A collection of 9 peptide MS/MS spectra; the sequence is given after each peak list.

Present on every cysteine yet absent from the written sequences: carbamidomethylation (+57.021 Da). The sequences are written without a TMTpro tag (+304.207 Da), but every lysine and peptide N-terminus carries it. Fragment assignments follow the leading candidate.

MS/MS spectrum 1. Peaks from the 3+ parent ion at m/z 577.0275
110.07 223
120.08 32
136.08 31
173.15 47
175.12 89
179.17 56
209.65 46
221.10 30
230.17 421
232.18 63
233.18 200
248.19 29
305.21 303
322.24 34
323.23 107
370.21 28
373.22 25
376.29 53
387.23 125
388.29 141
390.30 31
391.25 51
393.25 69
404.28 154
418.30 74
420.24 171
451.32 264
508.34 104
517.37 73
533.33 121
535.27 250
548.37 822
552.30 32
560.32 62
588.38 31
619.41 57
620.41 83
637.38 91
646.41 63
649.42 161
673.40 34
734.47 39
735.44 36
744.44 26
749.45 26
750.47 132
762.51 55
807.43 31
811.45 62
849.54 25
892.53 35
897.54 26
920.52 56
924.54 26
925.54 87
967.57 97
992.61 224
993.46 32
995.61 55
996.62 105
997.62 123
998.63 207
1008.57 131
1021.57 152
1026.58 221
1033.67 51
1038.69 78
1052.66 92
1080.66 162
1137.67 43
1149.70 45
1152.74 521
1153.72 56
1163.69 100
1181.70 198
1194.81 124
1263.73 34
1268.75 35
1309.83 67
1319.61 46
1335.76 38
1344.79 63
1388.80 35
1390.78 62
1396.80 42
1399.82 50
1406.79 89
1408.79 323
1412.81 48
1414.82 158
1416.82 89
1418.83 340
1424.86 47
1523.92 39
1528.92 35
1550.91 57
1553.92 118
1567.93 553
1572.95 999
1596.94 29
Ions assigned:
451.32 → y1 +K
548.37 → y2 +P
649.42 → y3 +T
762.51 → y4 +L
1194.81 → y5 +K
1309.83 → y6 +D
420.24 → b1 +D
535.27 → b2 +D
967.57 → b3 +K
1080.66 → b4 +L
1181.70 → b5 +T
646.41 → y6-18^2
1163.69 → b5-18
1052.66 → a4
1153.72 → a5
305.21 → intact tag
Candidates, best first:
* DDKLTPK, 99%
Calculated monoisotopic mass: 1728.0603 Da

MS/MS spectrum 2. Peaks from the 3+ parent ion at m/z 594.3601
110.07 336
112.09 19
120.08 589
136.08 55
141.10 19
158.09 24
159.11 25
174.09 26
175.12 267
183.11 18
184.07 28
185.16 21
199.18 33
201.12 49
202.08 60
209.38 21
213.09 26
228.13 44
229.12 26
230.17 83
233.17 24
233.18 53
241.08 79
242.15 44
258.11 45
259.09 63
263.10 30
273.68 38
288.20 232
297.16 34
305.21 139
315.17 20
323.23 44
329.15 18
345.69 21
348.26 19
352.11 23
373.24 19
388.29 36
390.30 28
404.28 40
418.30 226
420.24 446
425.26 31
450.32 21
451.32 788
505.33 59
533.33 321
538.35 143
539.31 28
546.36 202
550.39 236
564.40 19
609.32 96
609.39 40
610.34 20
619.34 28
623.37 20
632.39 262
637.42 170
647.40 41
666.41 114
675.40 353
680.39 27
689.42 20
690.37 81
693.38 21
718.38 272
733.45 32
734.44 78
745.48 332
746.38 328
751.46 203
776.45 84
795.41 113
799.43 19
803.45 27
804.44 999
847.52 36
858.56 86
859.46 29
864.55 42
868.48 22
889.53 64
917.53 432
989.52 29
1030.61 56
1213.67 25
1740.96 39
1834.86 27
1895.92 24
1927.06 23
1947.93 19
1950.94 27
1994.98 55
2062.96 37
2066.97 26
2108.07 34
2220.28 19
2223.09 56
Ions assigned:
451.32 → y1 +K
550.39 → y2 +V
637.42 → y3 +S
751.46 → y4 +N
864.55 → y5 +I
418.30 → b1 +L
546.36 → b2 +Q
675.40 → b3 +E
804.44 → b4 +E
917.53 → b5 +I
1030.61 → b6 +I
733.45 → y4-18
734.44 → y4-17
847.52 → y5-17
1213.67 → b8-18
390.30 → a1
647.40 → a3
776.45 → a4
889.53 → a5
297.16 → INS-18 internal
315.17 → INS internal
305.21 → intact tag
Candidates, best first:
* LQEEIINSVK, 99%
Calculated monoisotopic mass: 1780.0591 Da
Protein's organism: Python bivittatus

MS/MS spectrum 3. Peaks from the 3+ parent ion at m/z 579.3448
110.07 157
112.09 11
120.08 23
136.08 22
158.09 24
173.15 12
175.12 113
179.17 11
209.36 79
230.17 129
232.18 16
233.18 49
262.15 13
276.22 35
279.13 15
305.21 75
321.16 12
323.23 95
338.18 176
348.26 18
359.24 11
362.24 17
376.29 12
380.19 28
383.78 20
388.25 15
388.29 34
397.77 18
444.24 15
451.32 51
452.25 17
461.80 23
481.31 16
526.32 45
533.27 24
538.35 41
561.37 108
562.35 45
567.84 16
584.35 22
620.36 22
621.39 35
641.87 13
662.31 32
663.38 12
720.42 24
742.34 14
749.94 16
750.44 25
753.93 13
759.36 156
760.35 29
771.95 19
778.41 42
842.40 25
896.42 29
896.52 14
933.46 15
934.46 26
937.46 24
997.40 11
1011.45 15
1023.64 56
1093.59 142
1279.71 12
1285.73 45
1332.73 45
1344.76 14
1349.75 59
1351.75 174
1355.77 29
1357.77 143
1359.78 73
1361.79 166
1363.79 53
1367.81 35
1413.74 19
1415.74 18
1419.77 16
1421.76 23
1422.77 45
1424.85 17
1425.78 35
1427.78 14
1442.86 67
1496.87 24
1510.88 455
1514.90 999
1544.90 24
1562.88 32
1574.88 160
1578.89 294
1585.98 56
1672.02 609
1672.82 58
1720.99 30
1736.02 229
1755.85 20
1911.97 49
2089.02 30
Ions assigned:
451.32 → y1 +K
538.35 → y2 +S
362.24 → b1 +G
397.77 → b2^2 +K
461.80 → b3^2 +Q
526.32 → b4^2 +E
621.39 → y3-64
1357.77 → y6-17
1736.02 → prec
305.21 → intact tag
Candidates, best first:
* GKQEM(ox)SK, 90%
Calculated monoisotopic mass: 1735.0120 Da
Protein's organism: Python bivittatus

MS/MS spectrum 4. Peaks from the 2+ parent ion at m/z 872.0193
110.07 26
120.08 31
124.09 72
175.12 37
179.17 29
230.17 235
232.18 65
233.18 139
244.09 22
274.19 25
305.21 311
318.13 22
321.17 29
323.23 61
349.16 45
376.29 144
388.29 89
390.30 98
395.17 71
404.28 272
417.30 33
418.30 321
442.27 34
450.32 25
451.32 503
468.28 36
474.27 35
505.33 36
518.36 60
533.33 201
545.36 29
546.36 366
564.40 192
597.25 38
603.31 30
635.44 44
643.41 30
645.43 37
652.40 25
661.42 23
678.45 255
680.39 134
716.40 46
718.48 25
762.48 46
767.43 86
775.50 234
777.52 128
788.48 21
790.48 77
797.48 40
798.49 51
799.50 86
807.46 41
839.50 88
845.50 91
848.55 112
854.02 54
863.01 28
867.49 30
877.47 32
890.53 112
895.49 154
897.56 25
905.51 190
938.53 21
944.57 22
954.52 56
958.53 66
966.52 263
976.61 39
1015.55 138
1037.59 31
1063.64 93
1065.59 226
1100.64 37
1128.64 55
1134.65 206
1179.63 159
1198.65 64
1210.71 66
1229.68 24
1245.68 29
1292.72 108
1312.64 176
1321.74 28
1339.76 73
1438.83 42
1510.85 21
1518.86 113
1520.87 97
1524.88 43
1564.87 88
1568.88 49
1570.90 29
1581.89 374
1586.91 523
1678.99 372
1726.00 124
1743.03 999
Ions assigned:
451.32 → y1 +K
564.40 → y2 +L
678.45 → y3 +N
777.52 → y4 +V
848.55 → y5 +A
976.61 → y6 +Q
1063.64 → y7 +S
1210.71 → y8 +F
1339.76 → y9 +E
404.28 → b1 +V
533.33 → b2 +E
680.39 → b3 +F
767.43 → b4 +S
895.49 → b5 +Q
966.52 → b6 +A
1065.59 → b7 +V
1179.63 → b8 +N
1292.72 → b9 +L
661.42 → y3-17
1321.74 → y9-18
877.47 → b5-18
376.29 → a1
505.33 → a2
652.40 → a3
867.49 → a5
938.53 → a6
1037.59 → a7
863.01 → prec-18^2
1743.03 → prec
120.08 → immonium F
305.21 → intact tag
Candidates, best first:
* VEFSQAVNLK, 99%
Calculated monoisotopic mass: 1742.0224 Da
Protein's organism: Python bivittatus

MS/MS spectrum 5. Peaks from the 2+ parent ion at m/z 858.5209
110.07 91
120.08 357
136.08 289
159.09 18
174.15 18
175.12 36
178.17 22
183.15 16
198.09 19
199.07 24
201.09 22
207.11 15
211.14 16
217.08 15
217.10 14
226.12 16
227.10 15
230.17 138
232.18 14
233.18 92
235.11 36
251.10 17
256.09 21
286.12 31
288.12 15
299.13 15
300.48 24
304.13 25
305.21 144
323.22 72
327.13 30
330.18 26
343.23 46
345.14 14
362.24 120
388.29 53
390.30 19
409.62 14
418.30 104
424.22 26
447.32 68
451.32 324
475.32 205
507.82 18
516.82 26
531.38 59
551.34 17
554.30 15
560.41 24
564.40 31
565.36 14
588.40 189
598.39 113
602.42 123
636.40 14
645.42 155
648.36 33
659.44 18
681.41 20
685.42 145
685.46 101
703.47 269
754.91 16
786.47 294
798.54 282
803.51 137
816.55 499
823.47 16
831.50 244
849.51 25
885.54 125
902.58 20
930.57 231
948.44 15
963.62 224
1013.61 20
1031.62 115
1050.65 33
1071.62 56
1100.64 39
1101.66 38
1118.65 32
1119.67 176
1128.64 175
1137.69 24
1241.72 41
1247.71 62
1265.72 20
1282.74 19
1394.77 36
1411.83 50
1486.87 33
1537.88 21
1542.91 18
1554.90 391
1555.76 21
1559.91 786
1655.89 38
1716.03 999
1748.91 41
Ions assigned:
451.32 → y1 +K
598.39 → y2 +F
685.42 → y3 +S
786.47 → y4 +T
885.54 → y5 +V
1071.62 → y6 +W
1128.64 → y7 +G
1241.72 → y8 +L
362.24 → b1 +G
475.32 → b2 +L
588.40 → b3 +L
645.42 → b4 +G
831.50 → b5 +W
930.57 → b6 +V
1031.62 → b7 +T
1118.65 → b8 +S
1265.72 → b9 +F
1013.61 → b7-18
1100.64 → b8-18
1247.71 → b9-18
447.32 → a2
560.41 → a3
803.51 → a5
902.58 → a6
849.51 → prec-18^2
1716.03 → prec
120.08 → immonium F
159.09 → immonium W
305.21 → intact tag
Candidates, best first:
* GLLGWVTSFK, 99%
Calculated monoisotopic mass: 1715.0267 Da
Protein's organism: Python bivittatus

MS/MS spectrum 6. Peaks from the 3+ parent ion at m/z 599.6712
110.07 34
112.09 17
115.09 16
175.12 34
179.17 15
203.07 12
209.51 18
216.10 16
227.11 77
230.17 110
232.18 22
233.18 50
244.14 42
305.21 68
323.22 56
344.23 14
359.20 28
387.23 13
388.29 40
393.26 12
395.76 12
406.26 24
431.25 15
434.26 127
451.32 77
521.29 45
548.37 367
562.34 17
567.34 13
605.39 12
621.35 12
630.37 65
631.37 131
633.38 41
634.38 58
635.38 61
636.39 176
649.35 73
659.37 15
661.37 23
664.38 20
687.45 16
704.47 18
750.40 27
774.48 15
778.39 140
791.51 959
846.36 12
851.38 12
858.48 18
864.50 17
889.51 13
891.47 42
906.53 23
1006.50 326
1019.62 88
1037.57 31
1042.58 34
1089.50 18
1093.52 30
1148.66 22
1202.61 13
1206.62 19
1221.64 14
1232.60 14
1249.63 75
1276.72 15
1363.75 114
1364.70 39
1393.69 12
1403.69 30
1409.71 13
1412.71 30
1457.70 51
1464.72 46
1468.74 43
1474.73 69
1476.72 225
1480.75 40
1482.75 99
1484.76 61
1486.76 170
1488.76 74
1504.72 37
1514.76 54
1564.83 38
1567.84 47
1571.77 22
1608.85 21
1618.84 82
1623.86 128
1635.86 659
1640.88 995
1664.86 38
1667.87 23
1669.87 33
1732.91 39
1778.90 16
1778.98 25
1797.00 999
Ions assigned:
451.32 → y1 +K
548.37 → y2 +P
704.47 → y3 +R
791.51 → y4 +S
906.53 → y5 +D
1019.62 → y6 +L
1148.66 → y7 +E
1276.72 → y8 +Q
1363.75 → y9 +S
434.26 → b1 +E
521.29 → b2 +S
649.35 → b3 +Q
778.39 → b4 +E
891.47 → b5 +L
1006.50 → b6 +D
1249.63 → b8 +SR
687.45 → y3-17
344.23 → y3-17^2
774.48 → y4-17
889.51 → y5-17
1232.60 → b8-17
406.26 → a1
621.35 → a3
750.40 → a4
1221.64 → a8
1797.00 → prec
112.09 → immonium R-17
305.21 → intact tag
Candidates, best first:
* ESQELDSRPK, 99%
Calculated monoisotopic mass: 1795.9925 Da
Protein's organism: Python bivittatus

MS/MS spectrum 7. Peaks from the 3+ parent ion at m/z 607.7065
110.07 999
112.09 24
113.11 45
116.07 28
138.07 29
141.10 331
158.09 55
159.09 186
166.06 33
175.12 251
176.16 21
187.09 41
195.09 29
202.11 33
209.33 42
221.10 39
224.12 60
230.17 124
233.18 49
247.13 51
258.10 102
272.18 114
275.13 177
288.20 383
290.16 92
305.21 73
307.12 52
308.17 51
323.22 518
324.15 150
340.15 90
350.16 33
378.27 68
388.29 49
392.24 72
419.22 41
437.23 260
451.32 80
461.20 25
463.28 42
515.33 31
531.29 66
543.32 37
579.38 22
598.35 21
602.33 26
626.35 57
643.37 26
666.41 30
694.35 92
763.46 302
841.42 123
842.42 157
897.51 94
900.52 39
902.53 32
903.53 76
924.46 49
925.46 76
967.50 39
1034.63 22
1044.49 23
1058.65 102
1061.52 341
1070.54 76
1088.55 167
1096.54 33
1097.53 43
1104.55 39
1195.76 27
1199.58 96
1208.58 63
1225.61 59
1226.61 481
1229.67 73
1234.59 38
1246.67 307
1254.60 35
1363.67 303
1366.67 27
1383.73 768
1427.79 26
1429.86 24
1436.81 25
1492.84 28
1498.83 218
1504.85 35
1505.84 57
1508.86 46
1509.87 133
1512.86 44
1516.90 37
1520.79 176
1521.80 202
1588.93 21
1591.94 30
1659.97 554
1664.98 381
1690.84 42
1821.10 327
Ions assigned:
451.32 → y1 +K
579.38 → y2 +Q
666.41 → y3 +S
763.46 → y4 +P
1195.76 → y5 +K
1429.86 → y7 +AY
392.24 → b1 +S
463.28 → b2 +A
626.35 → b3 +Y
1058.65 → b4 +K
598.35 → a3
1821.10 → prec
305.21 → intact tag
Candidates, best first:
* SAYKPSQK, 90%
Calculated monoisotopic mass: 1820.0978 Da
Protein's organism: Python bivittatus

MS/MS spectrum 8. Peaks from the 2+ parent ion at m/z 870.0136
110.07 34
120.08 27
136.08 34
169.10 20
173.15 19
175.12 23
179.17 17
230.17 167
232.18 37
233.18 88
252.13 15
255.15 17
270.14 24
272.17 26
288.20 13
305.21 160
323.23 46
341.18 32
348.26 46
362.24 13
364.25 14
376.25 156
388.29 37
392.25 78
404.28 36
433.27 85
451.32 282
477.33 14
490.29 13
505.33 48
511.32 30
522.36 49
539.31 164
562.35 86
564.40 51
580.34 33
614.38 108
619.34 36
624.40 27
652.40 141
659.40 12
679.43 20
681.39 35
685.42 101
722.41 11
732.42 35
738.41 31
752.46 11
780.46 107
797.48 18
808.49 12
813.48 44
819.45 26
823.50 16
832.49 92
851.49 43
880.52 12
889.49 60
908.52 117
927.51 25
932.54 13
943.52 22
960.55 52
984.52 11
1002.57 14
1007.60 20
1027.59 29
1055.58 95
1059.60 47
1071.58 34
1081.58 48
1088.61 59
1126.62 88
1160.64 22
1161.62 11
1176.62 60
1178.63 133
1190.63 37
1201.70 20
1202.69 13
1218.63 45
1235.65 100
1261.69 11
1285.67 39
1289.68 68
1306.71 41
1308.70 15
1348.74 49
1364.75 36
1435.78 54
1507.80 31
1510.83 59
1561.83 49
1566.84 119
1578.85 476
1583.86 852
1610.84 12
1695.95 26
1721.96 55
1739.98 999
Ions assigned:
451.32 → y1 +K
564.40 → y2 +L
679.43 → y3 +D
1007.60 → y6 +SLQ
362.24 → b1 +G
490.29 → b2 +Q
619.34 → b3 +E
732.42 → b4 +L
819.45 → b5 +S
932.54 → b6 +L
305.21 → intact tag
Candidates, best first:
* GQELSLQDLK, 90%
Calculated monoisotopic mass: 1738.0122 Da
Protein's organism: Python bivittatus

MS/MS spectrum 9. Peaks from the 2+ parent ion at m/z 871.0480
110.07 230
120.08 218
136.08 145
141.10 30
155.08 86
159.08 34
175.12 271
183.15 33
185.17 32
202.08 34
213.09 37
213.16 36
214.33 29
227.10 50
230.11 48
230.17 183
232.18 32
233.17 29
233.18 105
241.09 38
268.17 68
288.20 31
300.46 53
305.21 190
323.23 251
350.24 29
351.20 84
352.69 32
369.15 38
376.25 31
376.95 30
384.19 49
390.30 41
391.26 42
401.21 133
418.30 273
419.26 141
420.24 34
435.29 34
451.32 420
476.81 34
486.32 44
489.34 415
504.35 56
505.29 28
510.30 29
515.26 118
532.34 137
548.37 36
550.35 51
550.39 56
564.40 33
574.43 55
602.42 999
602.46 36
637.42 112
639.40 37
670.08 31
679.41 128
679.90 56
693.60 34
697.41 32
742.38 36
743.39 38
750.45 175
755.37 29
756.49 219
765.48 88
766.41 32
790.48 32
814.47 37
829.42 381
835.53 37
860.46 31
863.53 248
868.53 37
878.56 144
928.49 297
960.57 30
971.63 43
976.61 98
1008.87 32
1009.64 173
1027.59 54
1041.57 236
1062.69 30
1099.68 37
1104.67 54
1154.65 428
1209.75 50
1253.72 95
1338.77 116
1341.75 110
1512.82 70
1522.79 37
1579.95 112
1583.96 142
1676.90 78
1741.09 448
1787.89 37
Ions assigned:
451.32 → y1 +K
550.39 → y2 +V
637.42 → y3 +S
765.48 → y4 +Q
878.56 → y5 +L
1062.69 → y7 +AI
1209.75 → y8 +F
419.26 → b1 +N
532.34 → b2 +I
679.41 → b3 +F
750.45 → b4 +A
863.53 → b5 +I
976.61 → b6 +L
1104.67 → b7 +Q
391.26 → a1
504.35 → a2
835.53 → a5
1741.09 → prec
120.08 → immonium F
305.21 → intact tag
Candidates, best first:
* NIFAILQSVK, 99%
Calculated monoisotopic mass: 1740.0795 Da
Protein's organism: Python bivittatus

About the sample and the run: Sample origin: Python bivittatus. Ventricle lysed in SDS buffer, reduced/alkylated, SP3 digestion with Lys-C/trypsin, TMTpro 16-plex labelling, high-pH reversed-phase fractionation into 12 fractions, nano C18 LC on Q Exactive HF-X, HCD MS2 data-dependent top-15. The peptides result from digestion with trypsin. What were the spectra measured on? Q Exactive HF-X. Fragment peaks have been charge-reduced to 1+ wherever their charge could be determined.